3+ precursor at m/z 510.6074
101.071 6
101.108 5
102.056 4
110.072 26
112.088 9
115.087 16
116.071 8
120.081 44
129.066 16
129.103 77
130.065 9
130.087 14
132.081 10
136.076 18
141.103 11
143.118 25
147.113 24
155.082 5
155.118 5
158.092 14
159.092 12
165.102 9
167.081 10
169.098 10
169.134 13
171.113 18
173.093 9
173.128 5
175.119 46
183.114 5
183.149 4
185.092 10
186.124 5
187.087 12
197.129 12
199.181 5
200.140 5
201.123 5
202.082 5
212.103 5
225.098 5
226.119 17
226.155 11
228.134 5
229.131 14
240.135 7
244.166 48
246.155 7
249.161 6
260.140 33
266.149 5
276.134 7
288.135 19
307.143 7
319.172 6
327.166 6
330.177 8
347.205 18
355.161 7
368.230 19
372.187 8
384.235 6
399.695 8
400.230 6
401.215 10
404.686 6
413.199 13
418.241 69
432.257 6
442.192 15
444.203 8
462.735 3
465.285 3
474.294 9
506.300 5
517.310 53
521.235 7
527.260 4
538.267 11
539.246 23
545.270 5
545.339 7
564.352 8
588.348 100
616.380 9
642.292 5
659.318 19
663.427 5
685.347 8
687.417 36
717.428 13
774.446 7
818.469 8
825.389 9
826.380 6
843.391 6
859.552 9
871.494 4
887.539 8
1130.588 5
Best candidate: TWKENPSVAVATAR (confidence 0.99)
Modified residues: none
Elemental formula: C67H108N20O21
Calculated mass: 1528.7998 Da
Error: +0.4 ppm
Share of listed intensity explained: 41%
Bonds covered: 11 of 13
From protein: E2 ubiquitin-conjugating enzyme (NCU02113, Q7SDM1)
Location: 127-140
Organism: Neurospora crassa
Measured neutral mass: 1528.800 Da
Order taken from the database: T1-W2, K3-E4
Matched peaks: [(175.12, "y1"), (246.16, "y2"), (347.21, "y3"), (418.24, "y4"), (517.31, "y5"), (588.35, "y6"), (687.42, "y7"), (774.45, "y8"), (871.49, "y9"), (288.14, "b2"), (545.27, "b4"), (659.32, "b5"), (843.39, "b7"), (158.09, "y1-NH3"), (229.13, "y2-NH3"), (330.18, "y3-NH3"), (165.10, "y3-H2O(2+)"), (400.23, "y4-H2O"), (401.22, "y4-NH3"), (527.26, "b4-H2O"), (642.29, "b5-NH3"), (825.39, "b7-H2O"), (826.38, "b7-NH3"), (413.20, "b7-H2O(2+)"), (462.74, "b8-H2O(2+)"), (260.14, "a2"), (372.19, "KEN internal"), (101.11, "Imm-K"), (102.06, "Imm-E"), (112.09, "Imm-R-NH3"), (159.09, "Imm-W")]

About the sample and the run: Origin (species): Neurospora crassa. Digestion: trypsin. MS used: Q Exactive.